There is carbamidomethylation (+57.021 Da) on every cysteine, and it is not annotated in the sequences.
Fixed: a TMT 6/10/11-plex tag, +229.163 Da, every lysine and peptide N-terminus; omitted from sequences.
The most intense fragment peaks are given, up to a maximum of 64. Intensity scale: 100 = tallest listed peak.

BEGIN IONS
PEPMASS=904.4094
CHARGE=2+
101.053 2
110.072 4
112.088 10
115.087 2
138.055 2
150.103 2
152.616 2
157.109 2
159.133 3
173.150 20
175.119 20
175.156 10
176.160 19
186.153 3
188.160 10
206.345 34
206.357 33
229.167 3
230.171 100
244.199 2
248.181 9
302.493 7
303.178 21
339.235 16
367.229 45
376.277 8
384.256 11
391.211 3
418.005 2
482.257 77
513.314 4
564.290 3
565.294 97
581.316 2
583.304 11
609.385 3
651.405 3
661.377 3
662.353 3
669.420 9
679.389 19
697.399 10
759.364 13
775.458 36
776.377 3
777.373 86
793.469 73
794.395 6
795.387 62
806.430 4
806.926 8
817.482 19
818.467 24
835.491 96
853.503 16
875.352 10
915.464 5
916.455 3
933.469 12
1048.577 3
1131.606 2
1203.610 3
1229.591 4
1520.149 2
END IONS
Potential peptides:
* HDT(ph)PDPS(ph)PLRGAR [0.99]
Modifications: phosphorylation on T3 and phosphorylation on S7 | Elemental formula: C67[13C]4H117N22[15N]O28P2 | Theoretical neutral mass: 1806.8018 Da | Error: +1.3 ppm | Cleavages seen: 6 of 12 | From protein: BUD13 homolog (BUD13, Q9BRD0) | Location: 157-169 | Residues whose order the peaks leave open: T3-D5, P6-S7, P8-R10, G11-A12
Interpreted peaks:
  175.12 y1+
  303.18 y3+
  669.42 y6+
  933.47 y8+
  367.23 b1+
  482.26 b2+
  875.35 b5+
  157.11 y1-H2O+
  835.49 y8-H3PO4+
  915.46 y8-H2O+
  565.29 b3-H3PO4+
  662.35 b4-H3PO4+
  777.37 b5-H3PO4+
  339.24 a1+
  110.07 immonium H
  112.09 immonium R-NH3
  230.17 whole tag
  916.46 y8-H2O+ 13C

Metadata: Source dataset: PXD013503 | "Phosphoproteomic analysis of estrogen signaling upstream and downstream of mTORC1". Sample source (organism): Homo sapiens. The instrument in this experiment was Q Exactive.